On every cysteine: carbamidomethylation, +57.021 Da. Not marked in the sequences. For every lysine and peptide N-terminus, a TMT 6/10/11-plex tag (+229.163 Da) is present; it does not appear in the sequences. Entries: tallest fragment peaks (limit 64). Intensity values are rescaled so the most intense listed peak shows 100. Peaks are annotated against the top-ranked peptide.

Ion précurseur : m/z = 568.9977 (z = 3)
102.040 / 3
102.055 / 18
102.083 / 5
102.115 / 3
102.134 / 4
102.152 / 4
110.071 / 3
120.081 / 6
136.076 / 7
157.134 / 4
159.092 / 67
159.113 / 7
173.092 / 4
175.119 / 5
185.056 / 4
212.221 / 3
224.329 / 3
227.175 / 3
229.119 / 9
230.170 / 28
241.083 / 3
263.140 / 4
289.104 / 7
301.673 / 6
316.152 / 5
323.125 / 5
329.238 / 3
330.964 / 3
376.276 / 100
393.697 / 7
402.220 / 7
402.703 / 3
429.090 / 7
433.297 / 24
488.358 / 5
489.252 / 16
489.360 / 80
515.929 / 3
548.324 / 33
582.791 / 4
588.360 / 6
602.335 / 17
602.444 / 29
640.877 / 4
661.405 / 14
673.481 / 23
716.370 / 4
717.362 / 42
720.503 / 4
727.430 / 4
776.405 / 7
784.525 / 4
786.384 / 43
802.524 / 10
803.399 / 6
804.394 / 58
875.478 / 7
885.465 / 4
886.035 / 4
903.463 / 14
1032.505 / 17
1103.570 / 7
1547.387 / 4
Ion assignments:
ion	m/z
y1	376.276
y2	489.360
y3	602.444
y4	673.481
y5	802.524
b2	402.220
b3	489.252
b4	602.335
b5	717.362
b6	804.394
b7	903.463
b8	1032.505
b6-H2O	786.384
int LI	227.175
int LD	229.119
int DSL	316.152
immonium E	102.055
intact tag	230.170
Top hit: GDSLDSVEALIK
Reliability: tentative
Next best: GDSLDSVEALLK - tentative
Leucine and isoleucine cannot be told apart here.
Measured neutral mass: 1703.971 Da

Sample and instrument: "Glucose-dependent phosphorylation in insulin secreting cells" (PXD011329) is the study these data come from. This one is from Rattus norvegicus. The digest was prepared with trypsin. Mass spectrometer used: LTQ Orbitrap Elite.